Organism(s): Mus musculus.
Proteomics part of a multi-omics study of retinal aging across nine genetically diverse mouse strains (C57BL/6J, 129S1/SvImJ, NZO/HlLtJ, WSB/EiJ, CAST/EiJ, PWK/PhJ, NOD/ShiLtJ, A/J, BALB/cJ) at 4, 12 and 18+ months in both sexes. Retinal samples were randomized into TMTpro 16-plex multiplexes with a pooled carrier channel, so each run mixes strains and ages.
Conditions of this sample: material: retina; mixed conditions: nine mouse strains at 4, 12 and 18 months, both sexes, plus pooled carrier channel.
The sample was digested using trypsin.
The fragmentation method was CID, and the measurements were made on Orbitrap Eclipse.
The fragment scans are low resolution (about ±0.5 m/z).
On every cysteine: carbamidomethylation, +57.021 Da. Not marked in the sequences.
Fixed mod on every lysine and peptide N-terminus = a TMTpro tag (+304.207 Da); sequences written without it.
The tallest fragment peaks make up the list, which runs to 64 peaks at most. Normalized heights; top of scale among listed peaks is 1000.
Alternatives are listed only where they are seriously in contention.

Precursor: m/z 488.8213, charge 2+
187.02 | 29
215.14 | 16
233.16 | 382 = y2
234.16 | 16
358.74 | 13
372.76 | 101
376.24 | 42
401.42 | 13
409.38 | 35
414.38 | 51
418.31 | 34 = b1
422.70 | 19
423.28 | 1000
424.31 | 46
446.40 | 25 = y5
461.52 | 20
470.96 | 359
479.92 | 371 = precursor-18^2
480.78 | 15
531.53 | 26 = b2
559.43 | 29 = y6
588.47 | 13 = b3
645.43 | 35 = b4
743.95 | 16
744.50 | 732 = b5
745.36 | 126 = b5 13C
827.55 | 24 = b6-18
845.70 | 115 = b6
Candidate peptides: {"LLGGVTI": "confident"}
Formula: C39[13C]7H82N8[15N]2O12
Precursor error: -0.9 ppm
Matched intensity: 52%
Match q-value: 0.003
Measured neutral mass: 975.628 Da
Peptide ends: one end was not made by the enzyme
Residues the ladder does not order: none